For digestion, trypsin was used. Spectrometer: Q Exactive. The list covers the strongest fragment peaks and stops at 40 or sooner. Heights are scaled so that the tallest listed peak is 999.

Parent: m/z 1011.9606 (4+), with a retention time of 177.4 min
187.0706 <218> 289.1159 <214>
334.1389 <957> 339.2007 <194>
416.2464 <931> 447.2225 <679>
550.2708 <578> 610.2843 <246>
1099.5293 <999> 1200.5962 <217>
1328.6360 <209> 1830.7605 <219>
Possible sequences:
#1 N(deam)AFLYYPIQYEGQEC(cam)SNNIFYTGATPNQQSEPATK - toss-up, 60%
Annotation: 187.07 -> b2, 334.14 -> b3, 339.20 -> int(PIQ), 416.25 -> y4, 447.22 -> b4, 550.27 -> y10^2+, 610.28 -> b5, 1099.53 -> y10, 1328.64 -> y13